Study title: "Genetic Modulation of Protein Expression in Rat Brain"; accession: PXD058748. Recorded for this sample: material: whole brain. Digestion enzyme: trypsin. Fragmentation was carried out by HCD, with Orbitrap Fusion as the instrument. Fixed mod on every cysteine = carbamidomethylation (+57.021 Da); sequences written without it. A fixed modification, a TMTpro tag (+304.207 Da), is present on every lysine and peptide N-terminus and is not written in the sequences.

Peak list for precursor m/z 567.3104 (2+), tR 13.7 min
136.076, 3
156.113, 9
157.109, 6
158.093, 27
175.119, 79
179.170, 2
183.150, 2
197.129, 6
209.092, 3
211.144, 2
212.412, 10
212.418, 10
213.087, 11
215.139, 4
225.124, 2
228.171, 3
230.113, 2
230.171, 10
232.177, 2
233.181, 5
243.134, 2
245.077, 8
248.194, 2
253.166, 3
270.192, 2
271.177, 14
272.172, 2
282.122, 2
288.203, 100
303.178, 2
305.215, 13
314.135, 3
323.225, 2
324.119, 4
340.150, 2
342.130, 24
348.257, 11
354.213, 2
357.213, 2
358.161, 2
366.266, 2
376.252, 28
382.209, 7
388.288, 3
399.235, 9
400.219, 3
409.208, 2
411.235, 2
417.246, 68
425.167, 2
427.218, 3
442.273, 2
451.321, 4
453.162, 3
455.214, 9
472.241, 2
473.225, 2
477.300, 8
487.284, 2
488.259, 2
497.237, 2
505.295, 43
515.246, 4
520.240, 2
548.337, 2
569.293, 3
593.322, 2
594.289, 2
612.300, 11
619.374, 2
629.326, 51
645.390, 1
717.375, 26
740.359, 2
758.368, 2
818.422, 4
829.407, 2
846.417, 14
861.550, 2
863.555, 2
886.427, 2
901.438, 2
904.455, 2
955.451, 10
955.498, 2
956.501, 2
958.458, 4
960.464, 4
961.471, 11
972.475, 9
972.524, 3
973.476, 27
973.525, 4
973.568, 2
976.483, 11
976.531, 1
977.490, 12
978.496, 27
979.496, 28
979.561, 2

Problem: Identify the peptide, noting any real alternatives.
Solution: AEPDELR
Estimated confidence: fairly confident, 90%

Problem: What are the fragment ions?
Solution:
288.203,y2
175.119,y1
417.246,y3
629.326,y5
505.295,b2
376.252,b1
158.093,y1-NH3
717.375,b4
342.130,EPD internal
846.417,b5
271.177,y2-NH3
305.215,tag ion
213.087,PD internal
348.257,a1
612.300,y5-NH3
399.235,y3-H2O
455.214,PDEL internal
245.077,DE internal
477.300,a2
157.109,y1-H2O
215.139,EL-CO internal
324.119,EPD-H2O internal
515.246,y4-NH3
818.422,a5
400.219,y3-NH3
487.284,b2-H2O
358.161,DEL internal
225.124,EL-H2O internal
270.192,y2-H2O
758.368,y6
740.359,y6-H2O
340.150,DEL-H2O internal
243.134,EL internal

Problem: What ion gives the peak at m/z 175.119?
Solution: The identity of the m/z 175.119 peak is y1: the last residue (R), charge 1+.